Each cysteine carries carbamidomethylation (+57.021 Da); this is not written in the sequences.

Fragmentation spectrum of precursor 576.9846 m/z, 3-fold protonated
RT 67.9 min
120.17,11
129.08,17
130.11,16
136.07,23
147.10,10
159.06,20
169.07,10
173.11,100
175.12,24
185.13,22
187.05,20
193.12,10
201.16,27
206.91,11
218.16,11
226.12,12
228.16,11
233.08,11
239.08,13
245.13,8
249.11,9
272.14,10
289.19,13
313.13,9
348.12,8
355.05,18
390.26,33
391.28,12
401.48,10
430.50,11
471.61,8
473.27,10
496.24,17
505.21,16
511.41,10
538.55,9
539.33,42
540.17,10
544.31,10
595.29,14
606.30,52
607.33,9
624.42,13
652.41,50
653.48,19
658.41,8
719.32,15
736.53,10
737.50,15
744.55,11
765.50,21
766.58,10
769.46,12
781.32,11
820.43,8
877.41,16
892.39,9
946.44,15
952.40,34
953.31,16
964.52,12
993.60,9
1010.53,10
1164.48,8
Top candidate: RWPVIISGTITDASGR
Conf.: 99%
Other candidates: -
PTMs: none | Chemical formula: C76H125N23O23 | Calculated monoisotopic mass: 1727.9319 Da | Error: +0.1 ppm | Intensity explained: 39% | Protein match: Methionine synthase (metH, A0QZX6) | Measured neutral mass: 1727.932 Da
What each peak is: y1+ at 175.12; y4+ at 390.26; y5+ at 505.21; y6+ at 606.30; y7+ at 719.32; y8+ at 820.43; y9+ at 877.41; y10+ at 964.52; b5+ at 652.41; b6+ at 765.50; b9+ at 1010.53; a1+ at 129.08; a5+ at 624.42; a6+ at 737.50; b4+ or y11++ at 539.33; imm. W at 159.06; y4+ isotope at 391.28; y6+ isotope at 607.33; b5+ isotope at 653.48; b6+ isotope at 766.58

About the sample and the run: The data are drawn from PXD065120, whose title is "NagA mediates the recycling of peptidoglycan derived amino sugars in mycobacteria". Biological source: Mycolicibacterium smegmatis. Recorded for this sample: material: whole cells; medium: Middlebrook 7H9; time: mid-exponential phase (OD600 0.8); genotype: nagA deletion mutant. Proteolytic enzyme: trypsin. MS used: Orbitrap Fusion. Expect fragment mass errors of up to 0.5 m/z.